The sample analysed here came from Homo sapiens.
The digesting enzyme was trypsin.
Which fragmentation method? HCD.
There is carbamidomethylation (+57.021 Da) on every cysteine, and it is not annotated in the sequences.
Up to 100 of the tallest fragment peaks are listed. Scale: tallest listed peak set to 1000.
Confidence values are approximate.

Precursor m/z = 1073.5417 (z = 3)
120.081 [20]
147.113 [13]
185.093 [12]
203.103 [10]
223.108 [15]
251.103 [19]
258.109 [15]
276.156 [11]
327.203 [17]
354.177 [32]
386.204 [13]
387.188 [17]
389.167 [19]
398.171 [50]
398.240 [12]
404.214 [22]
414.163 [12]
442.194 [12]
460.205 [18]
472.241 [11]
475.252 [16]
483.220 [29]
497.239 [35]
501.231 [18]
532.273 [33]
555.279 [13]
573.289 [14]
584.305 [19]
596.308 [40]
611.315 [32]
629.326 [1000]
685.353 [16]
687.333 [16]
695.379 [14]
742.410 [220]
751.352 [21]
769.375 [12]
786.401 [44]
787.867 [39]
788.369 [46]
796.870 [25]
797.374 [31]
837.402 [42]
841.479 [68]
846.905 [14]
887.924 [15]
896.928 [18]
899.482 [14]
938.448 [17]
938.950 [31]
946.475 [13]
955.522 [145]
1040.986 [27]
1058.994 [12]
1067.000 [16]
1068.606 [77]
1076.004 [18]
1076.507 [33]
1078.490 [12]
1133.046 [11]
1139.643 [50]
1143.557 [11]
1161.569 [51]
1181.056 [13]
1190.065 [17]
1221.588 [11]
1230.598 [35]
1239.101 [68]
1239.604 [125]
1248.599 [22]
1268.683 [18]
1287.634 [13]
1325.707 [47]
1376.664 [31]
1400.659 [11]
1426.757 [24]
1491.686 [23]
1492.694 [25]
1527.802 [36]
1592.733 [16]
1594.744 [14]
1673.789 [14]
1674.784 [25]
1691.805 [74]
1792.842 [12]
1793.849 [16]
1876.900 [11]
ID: SYFVVVNHSQSQDTVTTGEALNVIPGAQEK (confidence 99%)
PTMs: none | Precursor error: +4.4 ppm | Share of listed intensity explained: 89% | Protein's organism: Homo sapiens | Observed mass: 3217.603 Da | Residues whose order the peaks leave open: S1-Y2, N7-H8, S9-Q10
Explained peaks: 120.081 (Imm-F); 147.113 (y1); 185.093 (int TT-H2O); 203.103 (int TT); 223.108 (a2); 251.103 (b2); 258.109 (int QE); 276.156 (y2); 327.203 (int LNV); 354.177 (int PGAQ); 386.204 (y3-H2O); 387.188 (y3-NH3); 389.167 (int TTGE); 398.171 (b3); 398.240 (int ALNV); 404.214 (y3); 475.252 (y4); 483.220 (int PGAQE); 497.239 (b4); 532.273 (y5); 596.308 (b5); 611.315 (y6-H2O); 629.326 (y6); 695.379 (b6); 742.410 (y7); 787.867 (b14-H2O²⁺); 788.369 (b14-H2O²⁺ M+1); 796.870 (b14²⁺); 797.374 (b14²⁺ M+1); 837.402 (b15-H2O²⁺); 841.479 (y8); 887.924 (b16-H2O²⁺); 896.928 (b16²⁺); 938.448 (b17-H2O²⁺); 938.950 (b17-H2O²⁺ M+1); 946.475 (b8); 955.522 (y9); 1067.000 (b20-H2O²⁺); 1068.606 (y10); 1076.004 (b20²⁺); 1076.507 (b20²⁺ M+1); 1139.643 (y11); 1143.557 (b10-H2O); 1161.569 (b10); 1181.056 (b22-NH3²⁺); 1230.598 (b11-H2O); 1239.101 (b23²⁺); 1239.604 (b23²⁺ M+1); 1248.599 (b11); 1268.683 (y12); 1325.707 (y13); 1376.664 (b12); 1426.757 (y14); 1491.686 (b13); 1492.694 (b13 M+1); 1527.802 (y15); 1592.733 (b14); 1673.789 (b15-H2O); 1674.784 (b15-NH3); 1691.805 (b15); 1792.842 (b16); 1793.849 (b16 M+1)